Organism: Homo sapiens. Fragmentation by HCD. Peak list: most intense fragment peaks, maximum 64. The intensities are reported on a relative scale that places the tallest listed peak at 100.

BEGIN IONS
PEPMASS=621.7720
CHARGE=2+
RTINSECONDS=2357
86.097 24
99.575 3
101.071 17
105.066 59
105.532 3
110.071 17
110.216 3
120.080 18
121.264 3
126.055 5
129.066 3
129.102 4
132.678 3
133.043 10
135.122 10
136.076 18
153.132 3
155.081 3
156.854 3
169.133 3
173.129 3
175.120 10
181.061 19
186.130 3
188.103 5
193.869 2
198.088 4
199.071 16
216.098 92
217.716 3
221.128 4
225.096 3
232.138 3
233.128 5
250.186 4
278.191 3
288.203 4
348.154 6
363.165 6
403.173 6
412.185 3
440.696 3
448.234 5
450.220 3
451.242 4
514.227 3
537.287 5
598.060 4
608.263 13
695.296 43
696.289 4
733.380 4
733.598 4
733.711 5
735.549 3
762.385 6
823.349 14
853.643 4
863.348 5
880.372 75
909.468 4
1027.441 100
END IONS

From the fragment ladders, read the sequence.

The precursor appears at m/z 621.7720 with charge 2+; its neutral mass is 1241.529 Da.

Start at 19.018 (water plus a proton) and follow the y series from the C-terminus:
y1 175.120: +156.102 = R
y2 288.203: +113.083 = L/I
y3 448.234: +160.031 = C(+57.02)
y4 608.263: +160.029 = C(+57.02)
y5 695.296: +87.033 = S
y6 823.349: +128.053 = Q
y7 880.372: +57.023 = G
y8 1027.441: +147.069 = F
The gap from the last y ion to the whole peptide (MH+) is 215.10, which corresponds to perhaps N + T, or Q + S (order unknown)

Beginning at a proton (1.007), read the b ions from the N-terminus:
b2 216.098: +215.091 = perhaps N + T, or Q + S (order unknown)
b3 363.165: +147.067 = F

The steps fix [gap 215.091]FGQSC(+57.02)C(+57.02)LR, where a mass stands for residues that they leave open. Read L as L or I.

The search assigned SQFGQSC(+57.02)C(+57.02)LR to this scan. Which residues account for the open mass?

215.091: SQ, 215.091 by calculation
Total: 1241.528 Da calculated, 1241.529 Da from the precursor.

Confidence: near certain, 99%
Labelled peaks:
86.097 → immonium L/I
101.071 → immonium Q
120.080 → immonium F
133.043 → immonium C(cam)
175.120 → y1
188.103 → a2
198.088 → b2-H2O
199.071 → b2-NH3
216.098 → b2
288.203 → y2
348.154 → y5²⁺
363.165 → b3
403.173 → y6-H2O²⁺
412.185 → y6²⁺
440.696 → y7²⁺
448.234 → y3
514.227 → y8²⁺
608.263 → y4
695.296 → y5
823.349 → y6
863.348 → y7-NH3
880.372 → y7
1027.441 → y8